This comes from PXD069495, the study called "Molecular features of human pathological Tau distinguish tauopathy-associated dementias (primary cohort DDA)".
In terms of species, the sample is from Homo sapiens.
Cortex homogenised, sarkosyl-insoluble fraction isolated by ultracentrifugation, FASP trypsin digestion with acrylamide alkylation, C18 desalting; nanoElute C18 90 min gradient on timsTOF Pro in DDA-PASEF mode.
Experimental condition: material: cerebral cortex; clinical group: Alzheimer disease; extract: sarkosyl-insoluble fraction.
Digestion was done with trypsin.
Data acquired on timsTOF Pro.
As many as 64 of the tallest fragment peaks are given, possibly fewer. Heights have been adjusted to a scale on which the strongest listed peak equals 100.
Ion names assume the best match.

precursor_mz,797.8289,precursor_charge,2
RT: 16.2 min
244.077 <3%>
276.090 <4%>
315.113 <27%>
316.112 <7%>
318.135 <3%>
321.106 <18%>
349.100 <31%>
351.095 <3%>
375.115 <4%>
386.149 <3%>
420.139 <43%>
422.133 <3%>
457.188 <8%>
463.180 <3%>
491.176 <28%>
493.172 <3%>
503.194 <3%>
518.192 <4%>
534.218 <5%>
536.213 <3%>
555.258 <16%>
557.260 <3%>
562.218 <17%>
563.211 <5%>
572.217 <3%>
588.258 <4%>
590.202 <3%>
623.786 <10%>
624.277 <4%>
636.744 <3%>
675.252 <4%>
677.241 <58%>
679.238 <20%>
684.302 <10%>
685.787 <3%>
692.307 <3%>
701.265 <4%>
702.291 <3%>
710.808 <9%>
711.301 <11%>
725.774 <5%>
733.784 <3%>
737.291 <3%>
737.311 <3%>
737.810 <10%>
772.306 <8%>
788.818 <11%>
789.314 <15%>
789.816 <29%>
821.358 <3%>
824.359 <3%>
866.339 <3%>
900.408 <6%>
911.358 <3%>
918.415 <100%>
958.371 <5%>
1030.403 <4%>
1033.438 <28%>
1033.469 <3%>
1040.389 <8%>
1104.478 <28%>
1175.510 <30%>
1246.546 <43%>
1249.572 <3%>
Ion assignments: 321.106 -> a2; 349.100 -> b2; 420.139 -> b3; 463.180 -> a4; 491.176 -> b4; 534.218 -> a5; 555.258 -> y4; 562.218 -> b5; 588.258 -> y10(2+); 623.786 -> y11(2+); 677.241 -> b6; 684.302 -> y5; 702.291 -> y12-NH3(2+); 710.808 -> y12(2+); 772.306 -> PHEC(+71.04)YA internal; 788.818 -> precursor-H2O(2+); 789.314 -> precursor-NH3(2+); 821.358 -> y6; 900.408 -> y7-H2O; 911.358 -> b8; 918.415 -> y7; 1033.438 -> y8; 1040.389 -> b9; 1104.478 -> y9; 1175.510 -> y10; 1246.546 -> y11
Possible peptides:
1. C(+71.04)C(+71.04)AAADPHEC(+71.04)YAK (high, 99%)
Elemental formula: C65H99N19O22S3
Intensity explained: 72%
Bonds covered: 9 of 12
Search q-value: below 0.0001
Protein: Albumin (ALB, P02768)
Position in protein: 384-396
Taxon: Homo sapiens
Residues the ladder does not order: C10-K13